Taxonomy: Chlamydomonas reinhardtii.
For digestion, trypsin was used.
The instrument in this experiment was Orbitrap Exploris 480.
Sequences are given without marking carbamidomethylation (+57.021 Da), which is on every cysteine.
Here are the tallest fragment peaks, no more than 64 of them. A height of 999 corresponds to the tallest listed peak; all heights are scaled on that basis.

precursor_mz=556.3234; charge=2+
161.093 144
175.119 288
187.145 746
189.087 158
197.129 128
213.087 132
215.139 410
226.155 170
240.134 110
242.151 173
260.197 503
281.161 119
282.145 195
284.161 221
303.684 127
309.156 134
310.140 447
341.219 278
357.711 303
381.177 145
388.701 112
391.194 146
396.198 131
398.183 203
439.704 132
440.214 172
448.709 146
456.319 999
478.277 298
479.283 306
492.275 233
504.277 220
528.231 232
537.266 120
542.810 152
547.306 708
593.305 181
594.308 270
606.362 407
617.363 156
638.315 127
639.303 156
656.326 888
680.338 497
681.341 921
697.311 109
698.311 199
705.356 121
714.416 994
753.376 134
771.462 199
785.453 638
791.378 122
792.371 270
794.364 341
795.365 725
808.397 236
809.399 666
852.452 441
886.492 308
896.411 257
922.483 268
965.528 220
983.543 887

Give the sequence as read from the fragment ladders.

Precursor (2+) at m/z 556.3234: neutral mass 1110.632 Da.

y series, reading in from the C-terminus, initial value water plus a proton (19.018):
y2 260.197: +241.179 = a gap that could be K + L/I
y4 456.319: +196.122 = a gap that could be P + V
y? 771.462: +315.143 = a gap of unknown composition
y? 886.492: +115.030 = D
y? 983.543: +97.051 = P
The gap from the last y ion to the whole peptide (MH+) is 128.10, which corresponds to K

Beginning at a proton (1.007), read the b ions from the N-terminus:
b2 226.155: +225.148 = a gap that could be K + P
b? 656.326: +430.171 = a gap of unknown composition
b? 753.376: +97.050 = P
b? 852.452: +99.076 = V
b? 965.528: +113.076 = L/I
The last b ion falls 128.10 short of MH+ minus water, which corresponds to K

What the steps support is KPD[gap 315.143]PVLK; they leave the rest open. L is written for L/I.

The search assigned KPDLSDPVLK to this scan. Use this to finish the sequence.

Gap 315.143 -> LSD (315.143)
Its calculated mass is 1110.628 Da, and the precursor gives 1110.632.

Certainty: 99%
Ions assigned: 226.155 b_2 | 260.197 y_2 | 456.319 y_4 | 492.275 y_9^2+ | 528.231 internal PDLSD | 638.315 b_6-18 | 639.303 b_6-17 | 656.326 b_6 | 753.376 b_7 | 771.462 y_7 | 852.452 b_8 | 886.492 y_8 | 965.528 b_9 | 983.543 y_9
Probably mixed in: STLQSDGVFR/2 at m/z 555.28, with 175.119 y_1 | 189.087 b_2 | 478.277 y_4 | 593.305 y_5 | 680.338 y_6 | 808.397 y_7